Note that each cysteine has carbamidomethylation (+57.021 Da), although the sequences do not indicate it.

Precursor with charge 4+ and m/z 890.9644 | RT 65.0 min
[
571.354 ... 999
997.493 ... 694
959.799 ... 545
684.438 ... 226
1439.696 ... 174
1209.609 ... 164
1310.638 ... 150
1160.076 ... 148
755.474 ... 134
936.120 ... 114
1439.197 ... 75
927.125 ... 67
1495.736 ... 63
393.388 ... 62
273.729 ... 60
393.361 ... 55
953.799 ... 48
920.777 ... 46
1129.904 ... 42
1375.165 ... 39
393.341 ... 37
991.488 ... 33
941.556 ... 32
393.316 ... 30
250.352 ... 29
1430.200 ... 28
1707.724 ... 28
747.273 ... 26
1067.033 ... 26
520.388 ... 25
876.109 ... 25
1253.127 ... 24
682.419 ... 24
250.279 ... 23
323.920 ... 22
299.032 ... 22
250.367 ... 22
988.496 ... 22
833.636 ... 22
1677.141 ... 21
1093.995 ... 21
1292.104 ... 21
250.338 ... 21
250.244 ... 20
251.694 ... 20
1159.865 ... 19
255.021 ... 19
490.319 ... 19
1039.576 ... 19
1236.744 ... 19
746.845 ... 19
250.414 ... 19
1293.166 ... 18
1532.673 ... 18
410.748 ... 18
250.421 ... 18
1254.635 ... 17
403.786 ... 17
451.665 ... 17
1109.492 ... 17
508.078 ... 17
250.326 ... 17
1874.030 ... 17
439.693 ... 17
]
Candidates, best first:
1. LIQNDVGHPFSLAVFEDHLWVSDWAIPSVIR (prob. 90%)
Calculated mass: 3559.8252 Da | Protein: Pro-epidermal growth factor (Egf, P01132) | Location: 685-715 | Protein's organism: Mus musculus | Order taken from the database: L1-L19, P27-R31
Explained peaks:
* 571.354 = y5
* 997.493 = b26+++
* 959.799 = b25+++
* 684.438 = y6
* 1439.696 = b25++ 13C
* 1209.609 = b21++
* 1310.638 = b23++
* 1160.076 = b20++
* 755.474 = y7
* 936.120 = b24+++
* 1439.197 = b25++
* 1495.736 = b26++
* 941.556 = y8
* 1430.200 = b25-H2O++
* 1067.033 = b19++
* 1253.127 = b22++

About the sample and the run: Sample organism: Mus musculus. Sample details: genotype: humanized sickle cell disease (Townes); material: urinary exosomes. Cleaved with trypsin. Peptides were fragmented with CID and the spectra were recorded on LTQ Orbitrap.